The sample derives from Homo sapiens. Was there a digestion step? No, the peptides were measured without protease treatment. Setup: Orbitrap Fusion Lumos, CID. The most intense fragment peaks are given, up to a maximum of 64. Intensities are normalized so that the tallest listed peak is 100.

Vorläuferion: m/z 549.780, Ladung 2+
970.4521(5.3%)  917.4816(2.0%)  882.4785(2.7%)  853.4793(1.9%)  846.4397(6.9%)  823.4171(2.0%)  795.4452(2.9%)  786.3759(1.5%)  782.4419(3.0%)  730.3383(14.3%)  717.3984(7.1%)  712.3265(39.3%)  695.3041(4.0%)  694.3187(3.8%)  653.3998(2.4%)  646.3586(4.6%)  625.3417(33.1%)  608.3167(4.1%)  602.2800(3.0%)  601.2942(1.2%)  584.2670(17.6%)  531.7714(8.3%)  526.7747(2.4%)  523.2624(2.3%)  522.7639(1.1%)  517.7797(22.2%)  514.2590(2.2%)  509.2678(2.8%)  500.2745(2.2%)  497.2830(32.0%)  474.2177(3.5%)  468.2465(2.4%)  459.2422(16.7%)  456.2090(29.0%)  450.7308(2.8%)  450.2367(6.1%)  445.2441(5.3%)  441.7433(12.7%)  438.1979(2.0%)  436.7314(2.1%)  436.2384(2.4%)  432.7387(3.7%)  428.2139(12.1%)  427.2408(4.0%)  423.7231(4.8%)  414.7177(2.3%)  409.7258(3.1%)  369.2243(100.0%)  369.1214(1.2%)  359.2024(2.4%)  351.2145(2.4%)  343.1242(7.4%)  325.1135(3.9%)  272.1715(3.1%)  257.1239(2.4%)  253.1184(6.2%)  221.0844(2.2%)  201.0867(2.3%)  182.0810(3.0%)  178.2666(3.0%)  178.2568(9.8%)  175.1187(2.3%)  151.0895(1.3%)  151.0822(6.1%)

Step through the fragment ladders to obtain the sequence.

Taking the precursor at m/z 549.780 with its charge of 2+, we get a neutral mass of 1097.545 Da.

y series from the C-terminal end, starting value H2O + H+ (19.018):
y1 175.1187: +156.1009 = R
y2 272.1715: +97.0528 = P
y3 369.2243: +97.0528 = P
y4 497.2830: +128.0587 = Q
y5 625.3417: +128.0587 = Q
y7 795.4452: +170.1035 = a gap that fits A + V, or G + L/I (order open)
y8 882.4785: +87.0333 = S
Taking the last y ion from MH+ leaves 216.07 = a gap that fits C + L/I, or D + T, or E + S (order open)

b ladder (N-terminus first), start = proton (1.007):
b(n) 474.2177: +473.2104 = a stretch of undetermined residues
b(n) 602.2800: +128.0623 = Q
b(n) 730.3383: +128.0583 = Q
Beyond the last b ion, up to the whole peptide (MH+, less water): 350.20 = a stretch of undetermined residues

Combined: [216.07 Da]S[170.1035 Da]QQPPR. These steps give only the mass of each gap.

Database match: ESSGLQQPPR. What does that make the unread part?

216.07 Da is ES, whose residues add up to 216.075.
170.1035 Da is GL, whose residues add up to 170.106.
Peptide mass: 1097.547 Da (calculated).

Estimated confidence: 99%
Fragment assignments: 369.2243 (y3) | 712.3265 (b7-H2O) | 625.3417 (y5) | 497.2830 (y4) | 456.2090 (b5-H2O) | 584.2670 (b6-H2O) | 730.3383 (b7) | 441.7433 (y8^2) | 343.1242 (b4-H2O) | 608.3167 (y5-NH3) | 432.7387 (y8-H2O^2) | 474.2177 (b5) | 272.1715 (y2) | 602.2800 (b6) | 795.4452 (y7) | 882.4785 (y8) | 257.1239 (int. QQ) | 351.2145 (y3-H2O) | 175.1187 (y1)
Likely co-fragmented peptide: KM(+15.99)KEIAEAY, 2+, precursor 549.78. Ions: 182.0810 (y1) | 253.1184 (y2) | 646.3586 (b5) | 717.3984 (b6) | 823.4171 (y7) | 846.4397 (b7) | 917.4816 (b8) | 970.4521 (y8)